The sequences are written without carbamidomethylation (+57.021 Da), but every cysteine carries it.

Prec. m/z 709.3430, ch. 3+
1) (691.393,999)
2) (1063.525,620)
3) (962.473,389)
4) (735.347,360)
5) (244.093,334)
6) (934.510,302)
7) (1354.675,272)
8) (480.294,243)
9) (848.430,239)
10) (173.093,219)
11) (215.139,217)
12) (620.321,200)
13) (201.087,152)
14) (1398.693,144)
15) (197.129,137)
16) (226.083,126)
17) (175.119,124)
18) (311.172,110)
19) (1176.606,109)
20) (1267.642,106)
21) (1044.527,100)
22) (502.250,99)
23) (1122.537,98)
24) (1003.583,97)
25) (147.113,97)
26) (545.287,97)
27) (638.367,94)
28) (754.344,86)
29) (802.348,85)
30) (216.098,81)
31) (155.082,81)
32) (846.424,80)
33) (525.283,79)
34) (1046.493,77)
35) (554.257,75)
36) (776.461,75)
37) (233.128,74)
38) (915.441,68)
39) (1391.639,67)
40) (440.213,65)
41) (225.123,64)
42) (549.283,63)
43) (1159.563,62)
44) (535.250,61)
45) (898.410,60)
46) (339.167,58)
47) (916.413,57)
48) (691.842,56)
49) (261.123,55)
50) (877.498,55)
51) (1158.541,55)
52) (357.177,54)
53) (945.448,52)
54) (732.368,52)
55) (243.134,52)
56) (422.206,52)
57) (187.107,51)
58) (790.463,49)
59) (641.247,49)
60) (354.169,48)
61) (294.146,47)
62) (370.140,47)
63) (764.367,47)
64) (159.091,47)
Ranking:
1. AEGGTGDAISGFEGSVPNPHVK | 90%
Modified residues: none
Chemical formula: C91H140N26O33
Calculated monoisotopic mass: 2125.0076 Da
Bond coverage: 10 of 21
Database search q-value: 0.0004
Neutral mass: 2125.007 Da
Ions assigned: {"147.113": "y(1)", "173.093": "a(2)", "201.087": "b(2)", "216.098": "int GGT", "226.083": "int EGG-H2O", "244.093": "int EGG", "311.172": "int VPN", "357.177": "int GDAI", "480.294": "y(4)", "545.287": "int PNPHV", "641.247": "b(8)-H2O", "691.393": "y(6)", "754.344": "b(9)-H2O", "790.463": "y(7)", "877.498": "y(8)", "916.413": "b(11)", "934.510": "y(9)", "1267.642": "y(12)", "1354.675": "y(13)"}

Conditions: Organism(s): Enterobacter cloacae. Sample conditions: strain: ATCC 23355; material: cell lysate; extract: streptavidin enrichment of click-labelled proteins. Digestion protease: trypsin. Acquisition was done on Q Exactive Plus. These are deconvoluted peaks, so an ion of higher charge, the precursor included, can appear at its 1+ m/z.